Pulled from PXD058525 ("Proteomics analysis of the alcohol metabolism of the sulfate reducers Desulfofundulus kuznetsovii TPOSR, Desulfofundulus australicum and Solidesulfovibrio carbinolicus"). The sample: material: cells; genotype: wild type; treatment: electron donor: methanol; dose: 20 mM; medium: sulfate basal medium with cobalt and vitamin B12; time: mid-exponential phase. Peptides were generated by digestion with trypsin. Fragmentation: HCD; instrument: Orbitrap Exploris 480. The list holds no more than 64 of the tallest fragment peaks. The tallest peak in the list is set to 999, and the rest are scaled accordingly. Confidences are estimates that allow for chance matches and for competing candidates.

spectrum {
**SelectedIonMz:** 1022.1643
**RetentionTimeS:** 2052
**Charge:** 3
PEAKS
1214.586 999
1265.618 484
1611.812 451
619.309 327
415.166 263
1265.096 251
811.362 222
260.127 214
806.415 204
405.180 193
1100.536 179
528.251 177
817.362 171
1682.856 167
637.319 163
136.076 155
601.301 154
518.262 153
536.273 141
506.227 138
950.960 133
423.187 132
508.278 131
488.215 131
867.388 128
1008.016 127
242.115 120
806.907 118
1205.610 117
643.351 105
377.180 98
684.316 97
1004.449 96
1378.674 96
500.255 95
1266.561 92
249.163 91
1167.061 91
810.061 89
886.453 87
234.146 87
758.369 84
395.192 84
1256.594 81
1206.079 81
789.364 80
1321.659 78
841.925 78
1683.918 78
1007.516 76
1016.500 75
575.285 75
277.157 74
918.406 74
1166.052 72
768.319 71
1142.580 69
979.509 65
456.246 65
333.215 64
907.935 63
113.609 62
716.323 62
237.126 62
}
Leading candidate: TGTYLTPMGEISMAPSGEVQQKDFYVSK - 0.99
Mods: none
Monoisotopic mass: 3063.4569 Da
Bond coverage: 16 of 27
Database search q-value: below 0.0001
From protein: Branched-chain amino acid ABC transporter substrate-binding protein (C3Y92_17535, A0A4P6HNW2)
Protein positions: 349-376
Residues whose order the peaks leave open: T1-T3, G9-E10, S12-M13, P15-V19, F24-Y25, S27-K28
Peak identities: 234.146 [y2], 333.215 [y3], 643.351 [y5], 758.369 [y6], 886.453 [y7], 1142.580 [y9], 1611.812 [y14], 806.415 [y14^2], 1682.856 [y15], 841.925 [y15^2], 950.960 [y17^2], 1007.516 [y18^2], 1100.536 [y20^2], 1166.052 [y21^2], 1214.586 [y22^2], 1265.096 [y23^2], 1321.659 [y24^2], 260.127 [b3], 423.187 [b4], 536.273 [b5], 637.319 [b6], 1206.079 [y22-NH3^2], 1256.594 [y23-NH3^2], 242.115 [b3-H2O], 405.180 [b4-H2O], 518.262 [b5-H2O], 619.309 [b6-H2O], 395.192 [a4], 508.278 [a5], 1016.500 [p-NH3^3], 249.163 [internal YL-CO], 277.157 [internal YL], 415.166 [internal PMGE], 528.251 [internal PMGEI], 136.076 [Y immonium], 1008.016 [y18^2+i]